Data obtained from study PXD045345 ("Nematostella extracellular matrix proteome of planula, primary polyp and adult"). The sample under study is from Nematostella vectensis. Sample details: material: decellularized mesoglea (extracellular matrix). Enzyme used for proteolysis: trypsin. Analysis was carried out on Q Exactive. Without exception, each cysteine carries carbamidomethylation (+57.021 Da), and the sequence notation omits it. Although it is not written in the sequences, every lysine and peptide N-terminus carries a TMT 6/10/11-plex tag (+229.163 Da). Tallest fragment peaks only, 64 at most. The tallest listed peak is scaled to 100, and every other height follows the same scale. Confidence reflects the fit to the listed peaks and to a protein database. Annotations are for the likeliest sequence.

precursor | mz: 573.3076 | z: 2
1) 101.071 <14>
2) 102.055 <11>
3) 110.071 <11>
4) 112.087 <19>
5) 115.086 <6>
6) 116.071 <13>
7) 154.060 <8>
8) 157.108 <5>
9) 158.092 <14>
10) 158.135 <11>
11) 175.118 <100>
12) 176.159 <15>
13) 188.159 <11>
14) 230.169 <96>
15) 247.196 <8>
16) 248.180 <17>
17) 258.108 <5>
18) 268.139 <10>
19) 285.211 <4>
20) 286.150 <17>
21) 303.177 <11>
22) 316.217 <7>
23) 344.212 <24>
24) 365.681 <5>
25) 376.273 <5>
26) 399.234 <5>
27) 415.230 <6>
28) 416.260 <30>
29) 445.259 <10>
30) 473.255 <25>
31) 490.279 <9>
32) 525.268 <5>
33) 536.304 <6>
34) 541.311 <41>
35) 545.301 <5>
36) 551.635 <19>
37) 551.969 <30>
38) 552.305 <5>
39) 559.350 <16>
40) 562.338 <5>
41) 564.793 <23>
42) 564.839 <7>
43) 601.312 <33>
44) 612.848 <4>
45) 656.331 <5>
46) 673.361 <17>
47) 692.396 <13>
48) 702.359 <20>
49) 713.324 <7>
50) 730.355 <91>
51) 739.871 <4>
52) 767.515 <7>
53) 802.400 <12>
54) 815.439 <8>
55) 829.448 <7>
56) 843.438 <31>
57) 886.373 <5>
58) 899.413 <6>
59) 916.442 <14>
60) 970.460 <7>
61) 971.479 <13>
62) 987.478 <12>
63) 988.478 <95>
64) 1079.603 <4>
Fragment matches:
175.118 y1
303.177 y2
416.260 y3
545.301 y4
673.361 y5
802.400 y6
344.212 b1
473.255 b2
601.312 b3
730.355 b4
843.438 b5
157.108 y1-H2O
158.092 y1-NH3
286.150 y2-NH3
399.234 y3-NH3
656.331 y5-NH3
713.324 b4-NH3
316.217 a1
445.259 a2
702.359 a4
815.439 a5
564.793 prec-NH3^2
258.108 int(EQ)
101.071 immonium Q
102.055 immonium E
112.087 immonium R-NH3
230.169 cleaved tag
Best candidate: NEQEIQR
How sure: 99%
Modifications: only the fixed ones
Molecular formula: C44[13C]4H81N14[15N]O17
Error: -2.9 ppm
Intensity explained: 58%
Bonds covered: 6 of 6
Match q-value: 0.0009
Protein match: Major vault protein (NEMVEDRAFT_v1g238247, A7RH80)
Residues: 845-851
Order not shown by the fragments: none